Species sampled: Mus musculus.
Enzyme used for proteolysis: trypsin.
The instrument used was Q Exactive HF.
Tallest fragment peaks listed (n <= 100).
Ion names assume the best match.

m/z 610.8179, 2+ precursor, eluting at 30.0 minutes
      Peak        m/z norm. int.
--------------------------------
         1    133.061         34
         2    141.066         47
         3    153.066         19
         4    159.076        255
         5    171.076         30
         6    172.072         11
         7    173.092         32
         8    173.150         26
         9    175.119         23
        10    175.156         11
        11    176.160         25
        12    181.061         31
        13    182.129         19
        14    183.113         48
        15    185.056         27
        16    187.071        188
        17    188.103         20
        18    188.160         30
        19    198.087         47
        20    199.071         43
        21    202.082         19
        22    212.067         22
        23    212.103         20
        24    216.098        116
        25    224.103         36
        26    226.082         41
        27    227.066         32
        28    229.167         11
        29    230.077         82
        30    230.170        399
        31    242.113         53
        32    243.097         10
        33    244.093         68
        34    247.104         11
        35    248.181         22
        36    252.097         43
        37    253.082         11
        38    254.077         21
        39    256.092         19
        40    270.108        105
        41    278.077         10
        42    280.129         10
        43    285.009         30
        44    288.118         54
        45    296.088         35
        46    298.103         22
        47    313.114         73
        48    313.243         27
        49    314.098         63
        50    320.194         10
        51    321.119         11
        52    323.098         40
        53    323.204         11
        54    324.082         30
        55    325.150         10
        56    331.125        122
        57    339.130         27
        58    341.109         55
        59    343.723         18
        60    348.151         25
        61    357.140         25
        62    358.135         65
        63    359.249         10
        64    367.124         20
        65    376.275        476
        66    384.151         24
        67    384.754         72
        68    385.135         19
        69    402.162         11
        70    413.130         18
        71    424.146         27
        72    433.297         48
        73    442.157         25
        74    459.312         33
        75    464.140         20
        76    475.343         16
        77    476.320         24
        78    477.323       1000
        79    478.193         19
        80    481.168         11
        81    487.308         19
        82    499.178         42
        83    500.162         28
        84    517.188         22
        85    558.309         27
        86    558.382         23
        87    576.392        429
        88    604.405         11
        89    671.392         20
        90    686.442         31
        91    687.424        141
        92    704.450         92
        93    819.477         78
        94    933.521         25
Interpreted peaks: y1 +K(+229.16) 376.275; y2 +T 477.323; y3 +V 576.392; y4 +Q 704.450; y5 +D 819.477; y6 +N 933.521; b2 +DA 187.071; b3 +T 288.118; b4 +N 402.162; b5 +D 517.188; y1-NH3 359.249; y2-H2O 459.312; y3-H2O 558.382; y4-H2O 686.442; y4-NH3 687.424; y4-H2O^2 343.723; b3-H2O 270.108; b4-H2O 384.151; b4-NH3 385.135; b5-H2O 499.178; b5-NH3 500.162; a2 159.076; int AT 173.092; int TN-CO 188.103; int TN-H2O 198.087; int ND-CO 202.082; int TN 216.098; int ND 230.077; int DQ 244.093; int TND-H2O 313.114; int TND 331.125; int NDQ 358.135; tag ion 230.170
ID: DATNDQVTK(+229.16) - 0.99
Modifications: a TMT 6/10/11-plex tag on K9 | Error: -2.9 ppm | Backbone bonds with an ion: 7 of 8 | Source protein: Isocitrate dehydrogenase [NADP] cytoplasmic (Idh1, O88844) | Residues: 50-58 | Taxon: Mus musculus | Precursor neutral mass: 1219.621 Da | Residues the ladder does not order: D1-A2